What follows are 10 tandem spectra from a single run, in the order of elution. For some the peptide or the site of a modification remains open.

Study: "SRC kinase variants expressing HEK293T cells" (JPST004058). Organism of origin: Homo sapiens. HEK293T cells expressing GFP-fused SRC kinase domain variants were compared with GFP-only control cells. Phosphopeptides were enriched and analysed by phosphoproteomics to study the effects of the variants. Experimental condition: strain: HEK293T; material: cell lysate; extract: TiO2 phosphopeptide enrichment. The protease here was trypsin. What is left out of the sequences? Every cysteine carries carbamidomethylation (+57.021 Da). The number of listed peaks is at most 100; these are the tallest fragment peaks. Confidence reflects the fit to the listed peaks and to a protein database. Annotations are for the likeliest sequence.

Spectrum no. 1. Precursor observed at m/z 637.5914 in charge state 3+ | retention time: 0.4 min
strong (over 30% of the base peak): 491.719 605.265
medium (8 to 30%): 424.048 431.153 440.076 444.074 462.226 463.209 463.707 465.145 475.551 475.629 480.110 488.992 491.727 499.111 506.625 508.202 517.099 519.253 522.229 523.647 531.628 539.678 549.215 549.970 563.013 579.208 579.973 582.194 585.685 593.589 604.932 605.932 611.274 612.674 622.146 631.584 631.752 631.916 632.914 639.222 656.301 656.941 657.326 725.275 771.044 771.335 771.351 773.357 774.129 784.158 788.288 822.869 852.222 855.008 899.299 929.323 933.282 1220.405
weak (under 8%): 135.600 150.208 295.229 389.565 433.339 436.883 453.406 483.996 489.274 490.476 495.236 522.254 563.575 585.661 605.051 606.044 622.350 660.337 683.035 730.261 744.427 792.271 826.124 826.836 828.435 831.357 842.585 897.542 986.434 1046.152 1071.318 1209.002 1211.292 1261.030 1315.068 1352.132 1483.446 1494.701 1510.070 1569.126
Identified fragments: no assignments
Rank 1: no peptide assigned
Neutral mass: 1909.752 Da

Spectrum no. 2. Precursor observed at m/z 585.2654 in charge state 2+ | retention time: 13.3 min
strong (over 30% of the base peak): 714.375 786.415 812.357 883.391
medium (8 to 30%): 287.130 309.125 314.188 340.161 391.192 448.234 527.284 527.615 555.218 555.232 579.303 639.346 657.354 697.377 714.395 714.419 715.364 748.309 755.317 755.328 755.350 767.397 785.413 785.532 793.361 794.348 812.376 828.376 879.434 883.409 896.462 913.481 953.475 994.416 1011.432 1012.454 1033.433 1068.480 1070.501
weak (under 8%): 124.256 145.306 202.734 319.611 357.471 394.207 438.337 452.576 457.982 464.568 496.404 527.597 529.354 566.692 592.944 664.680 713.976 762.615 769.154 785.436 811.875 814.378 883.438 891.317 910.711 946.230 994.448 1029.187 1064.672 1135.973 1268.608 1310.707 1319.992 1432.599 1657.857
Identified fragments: {"y5": 555.218, "y7": 755.328, "y8": 812.357, "y9": 883.391, "y10": 1011.432, "y11": 1068.480, "b3": 287.130, "y7-H3PO4": 657.354, "y8-H3PO4": 714.375, "y8-H2O": 794.348, "y9-H3PO4": 785.413, "y10-H3PO4": 913.481, "y10-NH3": 994.416, "b4-H2O": 340.161, "b10-H3PO4": 828.376}
Rank 1: TGQAGSLSGS[+79.9663]PK (more likely than not, 75%) / TGQAGSLS[+79.9663]GSPK (less likely, 25%)
Positional isomers that this scan does not fully resolve.
Neutral mass: 1168.516 Da

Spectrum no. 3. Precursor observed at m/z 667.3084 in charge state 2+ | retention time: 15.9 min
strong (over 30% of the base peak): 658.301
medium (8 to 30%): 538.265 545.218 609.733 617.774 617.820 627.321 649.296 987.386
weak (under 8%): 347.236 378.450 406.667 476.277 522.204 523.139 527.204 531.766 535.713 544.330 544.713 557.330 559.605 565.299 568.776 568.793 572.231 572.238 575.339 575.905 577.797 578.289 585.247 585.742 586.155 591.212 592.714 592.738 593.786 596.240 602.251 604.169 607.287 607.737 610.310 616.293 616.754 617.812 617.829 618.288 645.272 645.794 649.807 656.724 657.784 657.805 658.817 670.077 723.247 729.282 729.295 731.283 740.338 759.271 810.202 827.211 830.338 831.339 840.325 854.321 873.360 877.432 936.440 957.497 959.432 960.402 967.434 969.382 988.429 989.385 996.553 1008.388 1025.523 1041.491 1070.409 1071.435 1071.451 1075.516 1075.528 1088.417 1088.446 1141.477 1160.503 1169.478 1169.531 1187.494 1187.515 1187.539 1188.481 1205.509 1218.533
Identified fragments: {"y3": 347.236, "y4": 476.277, "y5": 575.339, "y8": 1075.516, "y8++": 538.265, "b5": 759.271, "b7": 987.386, "b8": 1088.417, "b8++": 544.713, "b9": 1187.494, "y5-H2O": 557.330, "y9-NH3": 1187.539, "y9-H2O++": 593.786, "b6-H2O": 840.325, "b7-H2O": 969.382, "b8-H2O": 1070.409, "b8-H2O++": 535.713, "b9-H2O": 1169.478, "b9-H2O++": 585.247, "b9-NH3++": 585.742, "prec-H2O++": 658.301}
Rank 1: EETY[+79.9663]RVETVK (almost certain, 98%)
Formula: C54H89N14O23P
Monoisotopic mass: 1332.5963 Da
Explained intensity: 37%
Neutral mass: 1332.602 Da

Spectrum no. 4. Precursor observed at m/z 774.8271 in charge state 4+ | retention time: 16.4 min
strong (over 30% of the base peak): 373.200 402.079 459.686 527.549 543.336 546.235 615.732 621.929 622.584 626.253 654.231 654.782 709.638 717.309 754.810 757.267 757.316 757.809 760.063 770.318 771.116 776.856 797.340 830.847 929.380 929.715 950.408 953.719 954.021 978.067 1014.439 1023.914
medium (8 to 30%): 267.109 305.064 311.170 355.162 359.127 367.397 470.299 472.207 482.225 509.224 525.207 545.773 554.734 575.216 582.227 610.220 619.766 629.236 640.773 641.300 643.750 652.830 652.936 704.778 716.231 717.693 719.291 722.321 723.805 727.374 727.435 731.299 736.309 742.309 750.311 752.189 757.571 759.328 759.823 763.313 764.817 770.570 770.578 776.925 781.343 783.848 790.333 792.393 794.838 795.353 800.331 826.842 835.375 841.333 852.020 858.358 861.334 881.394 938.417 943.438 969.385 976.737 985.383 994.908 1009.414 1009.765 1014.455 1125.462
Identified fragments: no assignments
Rank 1: none found
Neutral mass: 3095.279 Da

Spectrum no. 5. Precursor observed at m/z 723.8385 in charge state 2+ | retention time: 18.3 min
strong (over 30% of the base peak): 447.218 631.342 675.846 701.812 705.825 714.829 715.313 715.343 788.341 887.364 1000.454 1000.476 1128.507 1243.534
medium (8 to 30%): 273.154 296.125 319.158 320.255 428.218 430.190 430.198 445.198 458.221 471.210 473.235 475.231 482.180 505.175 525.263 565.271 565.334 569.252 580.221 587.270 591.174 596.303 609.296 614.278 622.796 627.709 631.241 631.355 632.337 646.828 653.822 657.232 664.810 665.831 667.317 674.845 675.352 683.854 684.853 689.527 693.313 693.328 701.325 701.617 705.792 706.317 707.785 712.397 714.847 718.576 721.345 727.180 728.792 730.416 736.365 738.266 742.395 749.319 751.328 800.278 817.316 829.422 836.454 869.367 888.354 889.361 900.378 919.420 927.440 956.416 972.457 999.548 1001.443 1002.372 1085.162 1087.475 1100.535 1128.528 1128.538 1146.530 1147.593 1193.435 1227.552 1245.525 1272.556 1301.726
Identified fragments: {"y3": 319.158, "y4": 447.218, "y6": 631.342, "y7": 730.416, "y9++": 565.271, "y10++": 622.796, "b7": 887.364, "b8": 1000.454, "b9": 1128.507, "b10": 1243.534, "y4-NH3": 430.190, "y8-NH3": 956.416, "y10-NH3": 1227.552, "y10-NH3++": 614.278, "y11-NH3++": 664.810, "b7-H2O": 869.367, "a8": 972.457, "prec-H3PO4++": 674.845, "prec-H2O++": 714.829, "prec-NH3++": 715.313, "prec-H3PO4++ M+1": 675.352}
Rank 1: TTDRY[+79.9663]VALQN[+0.9840]GK (less likely, 35%)
Neutral mass: 1445.662 Da

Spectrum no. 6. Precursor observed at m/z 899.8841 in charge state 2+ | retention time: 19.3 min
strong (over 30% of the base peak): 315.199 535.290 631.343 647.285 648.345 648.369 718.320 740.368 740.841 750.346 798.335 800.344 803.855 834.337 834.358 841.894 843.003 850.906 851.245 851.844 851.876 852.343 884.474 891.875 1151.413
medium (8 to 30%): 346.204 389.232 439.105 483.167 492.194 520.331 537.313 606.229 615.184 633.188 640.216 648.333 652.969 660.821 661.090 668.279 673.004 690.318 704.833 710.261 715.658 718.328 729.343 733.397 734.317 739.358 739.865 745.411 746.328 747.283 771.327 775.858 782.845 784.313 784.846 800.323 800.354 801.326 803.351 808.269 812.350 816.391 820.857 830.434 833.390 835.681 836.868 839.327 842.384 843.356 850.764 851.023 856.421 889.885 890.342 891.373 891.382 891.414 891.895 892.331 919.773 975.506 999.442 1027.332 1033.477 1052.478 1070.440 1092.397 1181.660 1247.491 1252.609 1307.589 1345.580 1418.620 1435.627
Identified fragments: {"y4": 492.194, "y5": 606.229, "y7": 800.344, "y10": 1151.413, "b6": 648.345, "b7": 745.411, "b9": 999.442, "b12": 1307.589, "b13": 1435.627, "b13++": 718.320, "b14++": 798.335, "b13-NH3": 1418.620, "prec-H3PO4++": 850.906, "prec-NH3++": 891.373}
Rank 1: AHPLTQPSS[+79.9663]PPNQCAN (less likely, 30%) / AHPLTQPS[+79.9663]SPPNQCAN (less likely, 25%)
Positional isomers that this scan does not fully resolve.
Neutral mass: 1797.754 Da

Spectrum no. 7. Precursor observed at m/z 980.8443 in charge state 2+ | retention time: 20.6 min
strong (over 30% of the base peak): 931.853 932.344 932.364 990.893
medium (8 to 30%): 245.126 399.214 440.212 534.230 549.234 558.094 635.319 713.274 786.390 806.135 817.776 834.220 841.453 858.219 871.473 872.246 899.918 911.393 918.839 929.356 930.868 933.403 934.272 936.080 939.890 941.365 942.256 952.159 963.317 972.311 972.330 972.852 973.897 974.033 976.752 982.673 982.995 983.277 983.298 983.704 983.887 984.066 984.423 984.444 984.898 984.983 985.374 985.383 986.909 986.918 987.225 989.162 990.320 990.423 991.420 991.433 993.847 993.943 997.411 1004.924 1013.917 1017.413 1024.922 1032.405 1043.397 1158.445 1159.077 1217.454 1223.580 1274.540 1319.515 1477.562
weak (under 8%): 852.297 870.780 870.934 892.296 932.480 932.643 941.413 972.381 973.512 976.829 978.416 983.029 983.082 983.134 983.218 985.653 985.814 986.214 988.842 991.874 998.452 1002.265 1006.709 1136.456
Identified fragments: {"y3": 399.214, "y5": 713.274, "y9": 1274.540, "b5": 834.220, "b6": 990.320, "y2-NH3": 245.126, "b6-H2O": 972.311, "prec-H3PO4++": 931.853, "prec-NH3++": 972.330}
Rank 1: AY[+79.9663]Y[+79.9663]EFREEAY[+79.9663]HSR (about even, 45%)
Neutral mass: 1959.674 Da

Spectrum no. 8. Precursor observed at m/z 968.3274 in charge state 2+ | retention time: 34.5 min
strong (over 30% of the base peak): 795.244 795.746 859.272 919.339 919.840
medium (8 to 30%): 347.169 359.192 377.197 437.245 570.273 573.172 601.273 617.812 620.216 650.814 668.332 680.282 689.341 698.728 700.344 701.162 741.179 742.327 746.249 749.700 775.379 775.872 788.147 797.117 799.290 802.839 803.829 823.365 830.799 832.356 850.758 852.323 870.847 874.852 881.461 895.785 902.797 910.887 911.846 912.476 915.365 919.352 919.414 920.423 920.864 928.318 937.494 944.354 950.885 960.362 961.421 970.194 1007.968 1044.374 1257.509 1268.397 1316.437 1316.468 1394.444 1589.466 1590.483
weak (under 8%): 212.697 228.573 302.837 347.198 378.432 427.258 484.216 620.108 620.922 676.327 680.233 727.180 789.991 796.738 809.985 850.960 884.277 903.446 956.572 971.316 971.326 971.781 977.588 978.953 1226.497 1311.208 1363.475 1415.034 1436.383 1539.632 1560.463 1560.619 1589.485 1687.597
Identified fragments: {"y3": 377.197, "y4": 620.216, "y8": 1268.397, "y11": 1589.485, "y11++": 795.244, "y12++": 859.272, "b3": 347.169, "b8": 944.354, "b10": 1316.437, "y10-H3PO4": 1394.444, "y11-H3PO4++": 746.249, "y12-NH3++": 850.758, "b5-NH3": 484.216, "b6-H3PO4": 570.273, "prec-H3PO4++": 919.339, "y11++ M+1": 795.746, "prec-H3PO4++ M+1": 919.840}
Rank 1: FAQPGS[+79.9663]FEY[+79.9663]EY[+79.9663]AMR (almost certain, 98%)
Formula: C78H109N18O32P3S
Monoisotopic mass: 1934.6389 Da
Explained intensity: 34%
Neutral mass: 1934.640 Da

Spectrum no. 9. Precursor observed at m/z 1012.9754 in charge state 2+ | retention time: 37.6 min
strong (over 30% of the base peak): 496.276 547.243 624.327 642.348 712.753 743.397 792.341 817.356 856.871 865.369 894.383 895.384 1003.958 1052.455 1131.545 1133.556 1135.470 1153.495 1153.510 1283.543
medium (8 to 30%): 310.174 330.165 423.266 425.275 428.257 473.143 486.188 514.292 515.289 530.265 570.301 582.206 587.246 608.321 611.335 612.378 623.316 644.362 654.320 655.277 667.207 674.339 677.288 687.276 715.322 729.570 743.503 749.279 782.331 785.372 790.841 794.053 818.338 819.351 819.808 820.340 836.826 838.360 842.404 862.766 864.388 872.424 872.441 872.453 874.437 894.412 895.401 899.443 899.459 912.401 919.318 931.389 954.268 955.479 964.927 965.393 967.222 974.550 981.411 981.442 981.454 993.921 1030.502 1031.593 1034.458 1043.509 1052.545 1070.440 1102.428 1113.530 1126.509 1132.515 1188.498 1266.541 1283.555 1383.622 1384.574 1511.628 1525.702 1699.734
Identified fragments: {"y2": 310.174, "y3": 423.266, "y6": 894.383, "y8": 1052.455, "y9": 1153.495, "y12": 1511.628, "b5": 514.292, "b6": 642.348, "b7": 743.397, "b8": 872.441, "b10": 1030.502, "b11": 1131.545, "y8-H2O": 1034.458, "y9-H2O": 1135.470, "y13-H2O++": 790.841, "y15-NH3++": 912.401, "b5-H2O": 496.276, "b6-H2O": 624.327, "b9-H2O": 955.479, "b11-H2O": 1113.530, "prec-H2O++": 1003.958, "IES internal": 330.165}
Rank 1: AIIESQTETGTPY[+79.9663]MLYK (almost certain, 98%)
Formula: C87H138N19O32PS
Monoisotopic mass: 2023.9214 Da
Explained intensity: 30%
Neutral mass: 2023.936 Da

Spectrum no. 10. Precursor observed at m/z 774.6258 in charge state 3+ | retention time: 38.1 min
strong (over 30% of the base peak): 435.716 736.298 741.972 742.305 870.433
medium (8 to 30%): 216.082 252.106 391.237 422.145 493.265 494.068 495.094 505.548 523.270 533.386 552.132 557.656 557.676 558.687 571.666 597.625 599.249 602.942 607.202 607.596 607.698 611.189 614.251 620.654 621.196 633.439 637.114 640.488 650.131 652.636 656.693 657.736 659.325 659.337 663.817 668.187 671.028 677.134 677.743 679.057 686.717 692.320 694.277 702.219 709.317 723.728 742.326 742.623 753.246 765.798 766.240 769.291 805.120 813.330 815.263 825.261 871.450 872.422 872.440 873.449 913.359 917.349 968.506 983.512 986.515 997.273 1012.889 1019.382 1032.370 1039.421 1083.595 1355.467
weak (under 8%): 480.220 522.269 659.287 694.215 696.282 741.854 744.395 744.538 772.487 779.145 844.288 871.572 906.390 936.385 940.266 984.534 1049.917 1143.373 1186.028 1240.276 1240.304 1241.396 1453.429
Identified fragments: {"y3": 391.237, "y4": 522.269, "y5": 659.337, "y7": 870.433, "y7++": 435.716, "y8": 983.512, "y12++": 813.330, "b6": 940.266, "b7": 997.273, "b8": 1240.304, "b8++": 620.654, "b5-H3PO4": 599.249, "b8-H3PO4++": 571.666, "b9-H3PO4": 1241.396, "b9-H3PO4++": 621.196, "b10-H3PO4++": 677.743, "b11-H2O++": 766.240, "b14-H3PO4++": 917.349, "prec-H3PO4+++": 741.972, "prec-H3PO4+++ M+1": 742.305}
Rank 1: REDES[+79.9663]Y[+79.9663]GY[+79.9663]VLPNHMMLK (highly likely, 95%)
Formula: C91H143N24O37P3S2
Monoisotopic mass: 2320.8700 Da
Explained intensity: 35%
Neutral mass: 2320.856 Da